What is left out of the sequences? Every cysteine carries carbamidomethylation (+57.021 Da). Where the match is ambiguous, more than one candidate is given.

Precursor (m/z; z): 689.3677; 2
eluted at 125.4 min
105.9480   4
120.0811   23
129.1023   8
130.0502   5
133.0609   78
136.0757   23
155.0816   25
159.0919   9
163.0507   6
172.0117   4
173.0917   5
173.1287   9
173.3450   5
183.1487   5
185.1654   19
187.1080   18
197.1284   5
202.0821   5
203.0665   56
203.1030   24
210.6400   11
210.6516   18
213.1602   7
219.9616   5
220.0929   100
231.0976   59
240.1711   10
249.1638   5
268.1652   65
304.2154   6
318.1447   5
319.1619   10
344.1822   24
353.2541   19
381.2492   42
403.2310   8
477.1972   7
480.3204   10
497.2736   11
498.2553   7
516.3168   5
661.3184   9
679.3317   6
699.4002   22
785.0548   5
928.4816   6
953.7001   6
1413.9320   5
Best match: TELATYPGIIVSN - 99%
Modifications: none
Theoretical neutral mass: 1376.7187 Da
Precursor mass error: +1.5 ppm
Share of listed intensity explained: 76%
Cleavages seen: 6 of 12
Protein: Dehydrogenase/reductase SDR family member 7 (DHRS7, Q9Y394)
Protein's organism: Homo sapiens
Measured neutral mass: 1376.721 Da
Cleavage: one end was not made by the enzyme
Order not shown by the fragments: T1-E2, A4-Y6, P7-I10
Fragment assignments:
133.0609: y1
136.0757: imm Y
155.0816: PG internal
173.0917: AT internal
185.1654: IV-CO internal
187.1080: VS internal
202.0821: y2-H2O
203.0665: y2-NH3
203.1030: a2
213.1602: IV internal
220.0929: y2
231.0976: b2
268.1652: PGI internal
318.1447: YPG internal
319.1619: y3
344.1822: b3
381.2492: PGII internal
480.3204: PGIIV internal
498.2553: b5-H2O
661.3184: b6-H2O
679.3317: b6
699.4002: y7
928.4816: b9-H2O

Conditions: This one is from Homo sapiens. Sample conditions: material: brain microvessels; extract: tryptic peptides (FASP). The protein sample was treated with trypsin for digestion. Fragmentation: HCD; instrument: Q Exactive HF.